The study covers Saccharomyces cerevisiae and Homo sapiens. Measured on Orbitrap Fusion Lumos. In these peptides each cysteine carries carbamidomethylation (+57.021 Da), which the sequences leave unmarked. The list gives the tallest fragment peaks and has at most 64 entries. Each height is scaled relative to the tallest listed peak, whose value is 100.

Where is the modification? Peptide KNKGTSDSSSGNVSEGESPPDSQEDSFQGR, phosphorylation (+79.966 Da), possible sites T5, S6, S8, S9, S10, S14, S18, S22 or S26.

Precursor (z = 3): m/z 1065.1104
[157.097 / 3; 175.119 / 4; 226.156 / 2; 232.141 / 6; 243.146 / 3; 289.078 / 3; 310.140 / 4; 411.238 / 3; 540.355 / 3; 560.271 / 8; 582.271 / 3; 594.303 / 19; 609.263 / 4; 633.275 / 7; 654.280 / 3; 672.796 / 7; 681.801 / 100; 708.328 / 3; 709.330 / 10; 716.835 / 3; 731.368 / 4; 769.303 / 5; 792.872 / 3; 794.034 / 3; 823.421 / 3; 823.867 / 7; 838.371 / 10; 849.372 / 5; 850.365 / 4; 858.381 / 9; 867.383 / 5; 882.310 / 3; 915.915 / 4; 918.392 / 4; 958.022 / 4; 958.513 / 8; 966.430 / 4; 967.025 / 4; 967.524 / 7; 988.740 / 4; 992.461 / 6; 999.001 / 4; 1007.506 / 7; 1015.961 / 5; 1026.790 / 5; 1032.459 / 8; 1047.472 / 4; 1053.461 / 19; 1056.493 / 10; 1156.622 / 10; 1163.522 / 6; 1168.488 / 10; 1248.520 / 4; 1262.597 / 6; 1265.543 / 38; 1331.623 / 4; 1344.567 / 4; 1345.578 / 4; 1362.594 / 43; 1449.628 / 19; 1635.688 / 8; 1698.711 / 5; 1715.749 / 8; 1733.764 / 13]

Fits S14, not S10: b10 at 992.461, b12 at 1163.522 and b13 at 1262.597. Looking at y13 at 1449.628 and y15 at 1635.688, the match is with S14, not with S18. S14 accounts for b10 at 992.461, b12 at 1163.522 and b13 at 1262.597, which S9 cannot do. Site = S14; peptide = KNKGTSDSSSGNVS[Phospho]EGESPPDSQEDSFQGR.

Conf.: high
Assigned peaks: 175.119 y1; 232.141 y2; 243.146 b2; 310.140 int PPD; 411.238 b4-NH3; 582.271 b12++; 594.303 y5; 633.275 y11++; 654.280 int PPDSQE; 672.796 y12-H2O++; 681.801 y12++; 709.330 y6; 731.368 b7; 823.867 b17-H3PO4++; 838.371 y7; 867.383 b18-H3PO4++; 915.915 b19-H3PO4++; 966.430 y8; 992.461 b10; 1032.459 precursor-H3PO4+++; 1053.461 y9; 1163.522 b12; 1168.488 y10; 1248.520 y11-NH3; 1262.597 b13; 1265.543 y11; 1331.623 b14-H3PO4; 1345.578 y12-NH3; 1362.594 y12; 1449.628 y13; 1635.688 y15; 1733.764 b18-H3PO4